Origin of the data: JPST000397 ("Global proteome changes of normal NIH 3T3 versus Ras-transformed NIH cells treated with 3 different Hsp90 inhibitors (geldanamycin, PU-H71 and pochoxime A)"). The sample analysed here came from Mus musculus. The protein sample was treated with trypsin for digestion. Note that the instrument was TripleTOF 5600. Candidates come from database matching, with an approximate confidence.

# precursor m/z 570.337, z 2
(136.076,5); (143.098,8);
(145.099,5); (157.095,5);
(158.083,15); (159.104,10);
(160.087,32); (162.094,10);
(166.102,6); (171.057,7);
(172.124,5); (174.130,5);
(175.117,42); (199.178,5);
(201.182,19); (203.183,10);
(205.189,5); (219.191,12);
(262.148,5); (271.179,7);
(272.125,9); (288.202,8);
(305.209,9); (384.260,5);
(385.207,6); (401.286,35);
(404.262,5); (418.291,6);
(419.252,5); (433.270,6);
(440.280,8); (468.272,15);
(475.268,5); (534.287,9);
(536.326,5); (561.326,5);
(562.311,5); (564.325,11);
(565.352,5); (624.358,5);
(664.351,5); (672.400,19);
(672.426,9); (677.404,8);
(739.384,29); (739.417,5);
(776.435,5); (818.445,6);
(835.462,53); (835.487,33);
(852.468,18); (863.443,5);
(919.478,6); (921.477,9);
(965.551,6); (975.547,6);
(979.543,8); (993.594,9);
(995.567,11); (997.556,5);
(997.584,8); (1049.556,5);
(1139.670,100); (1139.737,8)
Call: [iTRAQ8plex]-YGVDLIR
Est. probability: 0.99
Could also be: none
Molecular formula: C45[13C]7H86N13[15N]O14
Matched intensity: 29%
Backbone bonds with an ion: 5 of 6
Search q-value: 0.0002
Protein: WD repeat-containing protein 82 (Wdr82, Q8BFQ4)
Taxon: Mus musculus
Neutral mass: 1138.659 Da
Annotated peaks:
| m/z | ion |
|---|---|
| 175.117 | y1 |
| 401.286 | y3 |
| 739.384 | b4 |
| 672.400 | y6 |
| 852.468 | b5 |
| 468.272 | b1 |
| 305.209 | intact tag |
| 440.280 | a1 |
| 288.202 | y2 |
| 271.179 | y2-NH3 |
| 965.551 | b6 |
| 385.207 | internal-GVDL |
| 136.076 | immonium Y |
| 561.326 | prec-H2O++ |
| 384.260 | y3-NH3 |
| 624.358 | b3 |